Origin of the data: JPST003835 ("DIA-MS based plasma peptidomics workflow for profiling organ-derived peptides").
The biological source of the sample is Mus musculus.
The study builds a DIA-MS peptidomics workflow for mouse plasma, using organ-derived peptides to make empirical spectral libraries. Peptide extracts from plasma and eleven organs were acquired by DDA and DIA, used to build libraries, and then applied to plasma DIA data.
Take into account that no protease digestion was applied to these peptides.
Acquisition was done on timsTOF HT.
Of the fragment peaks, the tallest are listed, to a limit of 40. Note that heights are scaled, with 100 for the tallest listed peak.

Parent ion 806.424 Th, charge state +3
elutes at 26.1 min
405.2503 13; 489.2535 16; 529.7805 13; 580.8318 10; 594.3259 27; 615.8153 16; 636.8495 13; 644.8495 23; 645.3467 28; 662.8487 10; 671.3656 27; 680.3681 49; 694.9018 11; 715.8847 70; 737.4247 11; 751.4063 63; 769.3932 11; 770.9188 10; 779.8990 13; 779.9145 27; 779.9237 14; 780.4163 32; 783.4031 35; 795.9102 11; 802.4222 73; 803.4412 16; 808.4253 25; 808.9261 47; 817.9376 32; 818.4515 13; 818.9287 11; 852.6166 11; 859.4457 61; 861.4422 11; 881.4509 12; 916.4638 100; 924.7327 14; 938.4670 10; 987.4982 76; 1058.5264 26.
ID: QKPSQDVPPPITAAAGGPPHPQLN
Estimated confidence: 0.90
Modified residues: none; Molecular formula: C107H169N31O33; Theoretical neutral mass: 2416.2499 Da; Cleavages seen: 9 of 23; Protein: Synapsin-1 (Syn1, O88935); Protein positions: 639-662; Taxon: Mus musculus; Stretches of unproven order: Q1-V7, P10-I11, P18-N24
Explained peaks: internal PPPI 405.2503, b9^2 489.2535, y11^2 529.7805, b11^2 594.3259, y13^2 615.8153, b12^2 644.8495, b12^2+i 645.3467, b13-18^2 671.3656, b13^2 680.3681, b14^2 715.8847, b15^2 751.4063, b16-18^2 770.9188, b16^2 779.9145, b16^2+i 780.4163, b7 783.4031, y7 802.4222, b17^2 808.4253, y17-18^2 808.9261, y17^2 817.9376, y8 859.4457, y9 916.4638, y10 987.4982, y11 1058.5264